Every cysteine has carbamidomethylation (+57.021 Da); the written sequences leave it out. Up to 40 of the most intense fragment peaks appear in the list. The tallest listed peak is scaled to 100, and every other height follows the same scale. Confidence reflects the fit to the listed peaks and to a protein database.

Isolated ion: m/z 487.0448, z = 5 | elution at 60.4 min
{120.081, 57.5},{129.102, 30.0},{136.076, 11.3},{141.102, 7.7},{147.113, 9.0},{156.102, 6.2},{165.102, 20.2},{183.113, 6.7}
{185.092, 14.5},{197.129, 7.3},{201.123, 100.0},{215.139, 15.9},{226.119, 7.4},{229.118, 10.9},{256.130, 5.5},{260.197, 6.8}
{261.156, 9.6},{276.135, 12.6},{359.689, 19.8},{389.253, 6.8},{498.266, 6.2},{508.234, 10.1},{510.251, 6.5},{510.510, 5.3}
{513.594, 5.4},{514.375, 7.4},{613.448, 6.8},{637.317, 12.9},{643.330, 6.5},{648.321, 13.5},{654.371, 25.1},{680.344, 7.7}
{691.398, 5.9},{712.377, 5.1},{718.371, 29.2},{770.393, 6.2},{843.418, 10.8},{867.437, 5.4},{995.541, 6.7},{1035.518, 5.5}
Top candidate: DIFQEIFDKHYKTDFDKNK (0.99)
PTMs: none; Error: +0.8 ppm; Source protein: Isocitrate dehydrogenase [NADP], mitochondrial (IDH2, P48735); Location: 264-282; Taxon: Homo sapiens; Neutral mass: 2430.188 Da; Order taken from the database: D1-I2, F3-Q4, E5-I6, D14-D16
Peak identities:
{120.081, 57.5} Imm-F,{129.102, 30.0} y(1)-H2O,{136.076, 11.3} Imm-Y,{141.102, 7.7} ?,{147.113, 9.0} y(1),{156.102, 6.2} ?,{165.102, 20.2} ?,{183.113, 6.7} ?
{185.092, 14.5} ?,{197.129, 7.3} ?,{201.123, 100.0} a(2),{215.139, 15.9} ?,{226.119, 7.4} ?,{229.118, 10.9} b(2),{256.130, 5.5} y(6)^3,{260.197, 6.8} ?
{261.156, 9.6} y(2),{276.135, 12.6} int FQ,{359.689, 19.8} ?,{389.253, 6.8} y(3),{498.266, 6.2} y(8)^2,{508.234, 10.1} ?,{510.251, 6.5} ?,{510.510, 5.3} ?
{513.594, 5.4} y(12)^3,{514.375, 7.4} ?,{613.448, 6.8} ?,{637.317, 12.9} b(10)^2,{643.330, 6.5} y(15)^3,{648.321, 13.5} y(10)^2,{654.371, 25.1} ?,{680.344, 7.7} ?
{691.398, 5.9} ?,{712.377, 5.1} y(11)^2,{718.371, 29.2} ?,{770.393, 6.2} ?,{843.418, 10.8} y(13)^2,{867.437, 5.4} y(7),{995.541, 6.7} ?,{1035.518, 5.5} ?

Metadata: Biological source: Homo sapiens. Digest: trypsin. Frag. method: HCD.